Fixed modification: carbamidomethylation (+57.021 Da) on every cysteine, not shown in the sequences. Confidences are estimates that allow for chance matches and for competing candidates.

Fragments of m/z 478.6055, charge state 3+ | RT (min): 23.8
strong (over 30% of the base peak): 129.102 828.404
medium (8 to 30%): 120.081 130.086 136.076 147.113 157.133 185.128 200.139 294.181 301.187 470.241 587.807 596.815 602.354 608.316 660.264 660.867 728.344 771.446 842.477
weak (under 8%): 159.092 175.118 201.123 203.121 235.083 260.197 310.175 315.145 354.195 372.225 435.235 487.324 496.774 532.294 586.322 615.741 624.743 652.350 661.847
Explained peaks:
y1 +K: 147.113
y2 +L: 260.197
y4 +IN: 487.324
y5 +D: 602.354
y8^2+ +FDK: 496.774
y9^2+ +A: 532.294
y10^2+ +E: 596.815
y11^2+ +K: 660.867
b10^2+: 587.807
y1-18: 129.102
y1-17: 130.086
y11-17^2+: 652.350
F immonium: 120.081
Suggested sequence: IKEAFDKDINLK [99%]
Formula: C65H108N16O20; Precursor mass error: +1.5 ppm; Backbone bonds with an ion: 8 of 11; Source protein: 6-phosphogluconate dehydrogenase, decarboxylating (PSYICH_LOCUS13550, A0A9P0D8A9); Neutral mass: 1432.795 Da

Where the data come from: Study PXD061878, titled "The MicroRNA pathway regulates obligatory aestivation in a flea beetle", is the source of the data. Organism of origin: Psylliodes chrysocephalus. Recorded for this sample: material: whole body, adult females (pool of 4). Protein cleavage by trypsin. Acquired on Q Exactive with HCD.